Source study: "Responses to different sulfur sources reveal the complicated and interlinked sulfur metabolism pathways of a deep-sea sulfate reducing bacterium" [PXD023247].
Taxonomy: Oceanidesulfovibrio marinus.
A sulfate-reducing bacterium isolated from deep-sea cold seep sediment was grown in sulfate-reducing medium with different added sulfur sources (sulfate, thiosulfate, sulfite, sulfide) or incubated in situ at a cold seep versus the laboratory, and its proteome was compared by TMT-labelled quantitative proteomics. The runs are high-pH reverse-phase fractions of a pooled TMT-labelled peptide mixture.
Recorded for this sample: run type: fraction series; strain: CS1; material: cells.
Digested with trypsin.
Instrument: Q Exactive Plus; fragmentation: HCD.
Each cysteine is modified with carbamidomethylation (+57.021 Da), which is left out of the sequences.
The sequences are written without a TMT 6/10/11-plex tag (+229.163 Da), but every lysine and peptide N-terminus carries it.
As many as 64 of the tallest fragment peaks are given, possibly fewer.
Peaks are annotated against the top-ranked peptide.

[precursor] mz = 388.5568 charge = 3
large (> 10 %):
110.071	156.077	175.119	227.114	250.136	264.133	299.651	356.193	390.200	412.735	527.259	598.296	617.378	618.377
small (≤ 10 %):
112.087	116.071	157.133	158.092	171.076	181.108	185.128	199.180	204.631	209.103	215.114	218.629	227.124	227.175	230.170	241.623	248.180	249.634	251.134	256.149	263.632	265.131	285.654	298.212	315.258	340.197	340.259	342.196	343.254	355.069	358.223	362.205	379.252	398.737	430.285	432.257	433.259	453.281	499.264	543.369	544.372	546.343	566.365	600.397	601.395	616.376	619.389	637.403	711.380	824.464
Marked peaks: y1 = 156.077 | y2 = 227.114 | y3 = 340.197 | y4 = 453.281 | y5 = 566.365 | y6 = 637.403 | b1 = 390.200 | b2 = 527.259 | b2++ = 264.133 | b3 = 598.296 | b3++ = 299.651 | b4 = 711.380 | b4++ = 356.193 | b5 = 824.464 | b5++ = 412.735 | y2-H2O = 209.103 | a1 = 362.205 | a2 = 499.264 | int(AL-CO) = 157.133 | int(AL) = 185.128 | int(LL-CO) = 199.180 | int(LL) = 227.175 | int(ALL) = 298.212 | int(LLL) = 340.259 | H immonium = 110.071 | cleaved tag = 230.170
Potential peptides:
1. CHALLLAH 99%
Mods: only the fixed ones | Chemical formula: C49[13C]4H87N14[15N]O12S | Theoretical neutral mass: 1162.6484 Da | Mass error: +0.2 ppm | Intensity explained: 65% | Cleavages seen: 7 of 7 | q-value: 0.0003 | Precursor neutral mass: 1162.649 Da | Specificity: one end was not made by the enzyme | Stretches of unproven order: none